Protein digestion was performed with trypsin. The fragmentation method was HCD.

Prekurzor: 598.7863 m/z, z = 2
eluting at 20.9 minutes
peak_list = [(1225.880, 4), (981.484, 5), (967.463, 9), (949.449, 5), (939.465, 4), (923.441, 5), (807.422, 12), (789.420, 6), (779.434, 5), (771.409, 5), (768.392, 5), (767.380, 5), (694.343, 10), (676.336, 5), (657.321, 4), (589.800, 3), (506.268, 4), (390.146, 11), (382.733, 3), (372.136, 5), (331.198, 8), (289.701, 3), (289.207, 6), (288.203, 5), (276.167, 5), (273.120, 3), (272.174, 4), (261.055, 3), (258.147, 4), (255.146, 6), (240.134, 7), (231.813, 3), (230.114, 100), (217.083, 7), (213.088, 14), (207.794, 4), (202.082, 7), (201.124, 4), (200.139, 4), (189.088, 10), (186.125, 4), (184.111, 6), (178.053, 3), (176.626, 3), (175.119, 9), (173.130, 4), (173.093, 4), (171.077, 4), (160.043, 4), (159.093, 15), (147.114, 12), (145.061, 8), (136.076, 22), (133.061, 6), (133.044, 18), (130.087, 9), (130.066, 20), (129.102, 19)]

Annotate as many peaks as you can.
133.061  y1
230.114  y2
390.146  y3
258.147  b2
506.268  b4
694.343  b6
807.422  b7
967.463  b8
213.088  y2-NH3
372.136  y3-H2O
240.134  b2-H2O
676.336  b6-H2O
789.420  b7-H2O
949.449  b8-H2O
779.434  a7
939.465  a8
133.044  C(cam) immonium

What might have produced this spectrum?
KEFTSTIC[Carbamidomethyl]PN
Certainty: very strong
Alternative assignments: none in contention